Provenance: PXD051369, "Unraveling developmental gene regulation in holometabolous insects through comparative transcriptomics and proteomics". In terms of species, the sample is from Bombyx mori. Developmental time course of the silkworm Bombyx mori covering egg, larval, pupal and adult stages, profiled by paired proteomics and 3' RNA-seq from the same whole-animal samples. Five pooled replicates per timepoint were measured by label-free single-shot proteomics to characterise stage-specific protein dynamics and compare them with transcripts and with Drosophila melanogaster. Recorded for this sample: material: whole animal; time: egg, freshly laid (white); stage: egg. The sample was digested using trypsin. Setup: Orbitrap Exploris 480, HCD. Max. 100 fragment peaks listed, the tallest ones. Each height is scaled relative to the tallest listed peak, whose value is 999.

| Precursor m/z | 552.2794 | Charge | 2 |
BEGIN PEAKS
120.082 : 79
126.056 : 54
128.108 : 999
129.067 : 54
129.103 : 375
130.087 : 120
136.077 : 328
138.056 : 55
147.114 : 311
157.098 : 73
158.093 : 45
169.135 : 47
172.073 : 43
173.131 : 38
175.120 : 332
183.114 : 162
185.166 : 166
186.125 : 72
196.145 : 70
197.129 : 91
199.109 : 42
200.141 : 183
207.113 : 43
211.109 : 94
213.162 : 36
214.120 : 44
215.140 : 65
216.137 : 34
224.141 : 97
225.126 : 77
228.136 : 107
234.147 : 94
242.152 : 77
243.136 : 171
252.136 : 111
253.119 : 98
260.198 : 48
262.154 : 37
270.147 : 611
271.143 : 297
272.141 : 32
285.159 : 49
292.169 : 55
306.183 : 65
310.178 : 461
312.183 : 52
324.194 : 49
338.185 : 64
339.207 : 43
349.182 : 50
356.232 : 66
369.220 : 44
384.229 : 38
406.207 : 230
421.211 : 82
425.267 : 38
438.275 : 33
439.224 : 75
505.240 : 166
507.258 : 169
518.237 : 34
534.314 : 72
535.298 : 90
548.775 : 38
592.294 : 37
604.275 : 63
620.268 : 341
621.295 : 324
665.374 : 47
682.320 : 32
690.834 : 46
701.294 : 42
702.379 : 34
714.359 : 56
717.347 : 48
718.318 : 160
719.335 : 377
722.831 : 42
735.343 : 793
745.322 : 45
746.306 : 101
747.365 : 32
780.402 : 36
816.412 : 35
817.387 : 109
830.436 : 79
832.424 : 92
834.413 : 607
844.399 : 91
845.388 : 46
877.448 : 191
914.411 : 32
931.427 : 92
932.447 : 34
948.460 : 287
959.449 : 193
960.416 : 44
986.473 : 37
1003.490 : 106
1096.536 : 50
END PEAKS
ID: (+42.01)-INVNNTGSSR
Match confidence: likely, 75%
Observed mass: 1102.544 Da
Fragment annotation: 128.11 a1, 158.09 y1-NH3, 175.12 y1, 186.13 int NV-CO, 214.12 int NV, 242.15 a2, 252.14 b2-H2O, 253.12 b2-NH3, 262.15 y2, 270.15 b2, 349.18 y3, 369.22 b3, 406.21 y4, 507.26 y5, 604.28 y6-NH3, 621.30 y6, 718.32 y7-NH3, 735.34 y7, 816.41 y8-H2O, 817.39 y8-NH3, 834.41 y8, 931.43 y9-NH3, 948.46 y9